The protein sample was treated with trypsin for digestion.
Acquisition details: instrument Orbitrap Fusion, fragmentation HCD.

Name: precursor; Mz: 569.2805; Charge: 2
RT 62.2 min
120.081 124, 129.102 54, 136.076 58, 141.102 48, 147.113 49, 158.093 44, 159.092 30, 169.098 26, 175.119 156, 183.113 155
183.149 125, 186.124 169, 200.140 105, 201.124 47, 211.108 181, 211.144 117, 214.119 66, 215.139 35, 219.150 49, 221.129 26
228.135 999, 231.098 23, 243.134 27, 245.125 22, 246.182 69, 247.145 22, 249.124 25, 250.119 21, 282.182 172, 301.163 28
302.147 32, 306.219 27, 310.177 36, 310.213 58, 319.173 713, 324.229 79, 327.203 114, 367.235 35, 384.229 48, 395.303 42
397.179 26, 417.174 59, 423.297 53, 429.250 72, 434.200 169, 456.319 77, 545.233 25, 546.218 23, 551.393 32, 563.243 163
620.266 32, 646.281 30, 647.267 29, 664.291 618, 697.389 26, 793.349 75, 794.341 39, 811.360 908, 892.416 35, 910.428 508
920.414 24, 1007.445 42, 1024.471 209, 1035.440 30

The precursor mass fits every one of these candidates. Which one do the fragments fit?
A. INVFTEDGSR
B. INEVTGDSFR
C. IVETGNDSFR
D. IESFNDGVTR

A
Per candidate, the matched b and y ions number 10 for A, 4 for B, 2 for C and 3 for D.

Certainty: very high
Explained peaks: 120.081 = imm F | 158.093 = y1-NH3 | 175.119 = y1 | 186.124 = internal-NV-CO | 200.140 = a2 | 211.108 = b2-NH3 | 214.119 = internal-NV | 219.150 = internal-VF-CO | 221.129 = internal-FT-CO | 228.135 = b2 | 231.098 = internal-TE | 245.125 = y2-NH3 | 247.145 = internal-VF | 249.124 = internal-FT | 301.163 = y3-H2O | 302.147 = y3-NH3 | 310.177 = b3-NH3 | 319.173 = y3 | 327.203 = b3 | 397.179 = y7-H2O++ | 417.174 = y4-NH3 | 434.200 = y4 | 545.233 = y5-H2O | 546.218 = y5-NH3 | 563.243 = y5 | 646.281 = y6-H2O | 647.267 = y6-NH3 | 664.291 = y6 | 793.349 = y7-H2O | 794.341 = y7-NH3 | 811.360 = y7 | 892.416 = y8-H2O | 910.428 = y8 | 1007.445 = y9-NH3 | 1024.471 = y9